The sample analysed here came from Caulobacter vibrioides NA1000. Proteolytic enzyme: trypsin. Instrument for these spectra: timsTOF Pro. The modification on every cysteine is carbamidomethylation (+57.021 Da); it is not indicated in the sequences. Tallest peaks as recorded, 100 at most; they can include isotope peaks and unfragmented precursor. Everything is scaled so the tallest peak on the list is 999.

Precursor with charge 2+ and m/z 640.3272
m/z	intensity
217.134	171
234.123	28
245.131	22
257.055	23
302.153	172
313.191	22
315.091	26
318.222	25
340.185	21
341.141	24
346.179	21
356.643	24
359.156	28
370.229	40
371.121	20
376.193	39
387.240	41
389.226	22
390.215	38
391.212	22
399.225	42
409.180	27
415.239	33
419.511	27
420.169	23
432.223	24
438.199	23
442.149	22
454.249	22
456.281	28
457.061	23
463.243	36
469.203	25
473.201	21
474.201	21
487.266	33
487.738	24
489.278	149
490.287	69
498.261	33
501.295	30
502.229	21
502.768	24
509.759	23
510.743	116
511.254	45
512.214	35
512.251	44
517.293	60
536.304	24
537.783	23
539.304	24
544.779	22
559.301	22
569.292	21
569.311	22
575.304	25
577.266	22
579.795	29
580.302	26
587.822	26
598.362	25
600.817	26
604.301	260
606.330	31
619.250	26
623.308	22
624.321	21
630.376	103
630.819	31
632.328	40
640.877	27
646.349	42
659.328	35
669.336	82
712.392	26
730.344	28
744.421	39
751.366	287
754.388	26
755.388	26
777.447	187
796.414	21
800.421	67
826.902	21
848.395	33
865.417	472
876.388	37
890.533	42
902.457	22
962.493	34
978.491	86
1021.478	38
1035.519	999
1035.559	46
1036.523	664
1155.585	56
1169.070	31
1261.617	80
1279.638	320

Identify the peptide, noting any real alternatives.
MIGLNFDVTNR (99%)

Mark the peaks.
ion	m/z
a2	217.134
b2	245.131
b3	302.153
y6++	376.193
a4	387.240
y3	390.215
b4	415.239
int. GLNF	432.223
y4	489.278
y9-NH3++	509.759
b5-NH3	512.251
y5	604.301
b6-NH3	659.328
y6	751.366
y7-NH3	848.395
y7	865.417
y8	978.491
y9	1035.519
y9 isotope	1036.523

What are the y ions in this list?
y3, y4, y5, y6, y7, y8 and y9.

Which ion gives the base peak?
The peak at m/z 1035.519 is the ion y9, which here means the last 9 residues (GLNFDVTNR), charge 1+.